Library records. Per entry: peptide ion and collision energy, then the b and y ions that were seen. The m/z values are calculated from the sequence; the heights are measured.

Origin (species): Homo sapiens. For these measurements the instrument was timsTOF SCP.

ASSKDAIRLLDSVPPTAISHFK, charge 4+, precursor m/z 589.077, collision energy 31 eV
(294.181 22) y2+
(351.700 18) y6++
(402.224 17) y7++
(431.240 24) y3+
(450.751 49) y8++
(471.772 10) b9++
(489.230 20) b5+
(499.277 100) y9++
(518.272 31) y4+
(528.314 21) b10++
(585.828 38) b11++
(629.344 29) b12++
(631.356 27) y5+
(678.878 25) b13++
(702.393 30) y6+
(706.383 13) y13++
(727.404 15) b14++
(762.925 10) y14++
(775.930 16) b15++
(803.441 16) y7+
(829.453 21) b8+
(900.494 15) y8+
(942.537 9) b9+
(990.549 10) y18++
(997.547 11) y9+
(1055.621 13) b10+
(1170.648 13) b11+
(1257.680 6) b12+

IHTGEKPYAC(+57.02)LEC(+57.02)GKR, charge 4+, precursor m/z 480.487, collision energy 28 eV
(251.150 68) b2+
(260.637 37) y4++
(352.198 40) b3+
(360.235 42) y3+
(381.700 37) y6++
(409.219 45) b4+
(463.740 42) b8++
(497.234 47) y8++
(499.259 49) b9++
(520.266 100) y4+
(538.262 23) b5+
(578.766 24) y9++
(627.292 60) y10++
(649.309 42) y5+
(666.357 24) b6+
(691.339 61) y11++
(762.393 23) y6+
(763.410 54) b7+
(922.423 24) y7+
(993.460 28) y8+
(1156.524 19) y9+
(1157.541 24) b10+

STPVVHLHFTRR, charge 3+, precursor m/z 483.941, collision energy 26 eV
(415.243 48) y6++
(483.773 64) y7++
(484.277 55) b5+
(533.307 100) y8++
(560.301 30) b10++
(579.336 40) y4+
(582.841 48) y9++
(631.367 63) y10++
(716.395 32) y5+
(966.538 33) y7+

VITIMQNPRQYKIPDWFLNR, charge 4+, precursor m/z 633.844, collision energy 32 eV
(213.160 65) b2+
(289.162 55) y2+
(314.207 28) b3+
(368.200 49) y5++
(402.246 9) y3+
(427.292 41) b4+
(474.240 75) y7++
(527.297 22) b9++
(530.782 61) y8++
(549.314 19) y4+
(558.332 40) b5+
(676.362 46) y10++
(735.394 51) y5+
(740.391 100) y11++
(793.448 18) b13++
(850.421 50) y6+
(866.968 73) y13++
(923.989 52) y14++
(947.473 37) y7+
(988.018 43) y15++
(1053.539 25) y16++
(1160.605 33) y18++

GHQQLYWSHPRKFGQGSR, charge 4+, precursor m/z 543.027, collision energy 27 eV
(323.146 84) b3+
(364.180 49) b6++
(447.231 46) y4+
(451.205 58) b4+
(516.789 84) y9++
(564.289 73) b5+
(585.318 100) y10++
(628.834 45) y11++
(651.321 24) y6+
(721.874 25) y12++
(727.352 20) b6+
(779.416 34) y7+

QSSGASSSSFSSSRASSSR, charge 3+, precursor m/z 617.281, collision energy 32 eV
(419.212 60) y8++
(436.215 18) y4+
(462.728 52) y9++
(536.263 28) y10++
(579.779 59) y11++
(623.295 37) y12++
(666.811 74) y13++
(710.327 95) y14++
(774.356 31) y16++
(817.872 100) y17++
(861.388 46) y18++
(926.385 15) b10+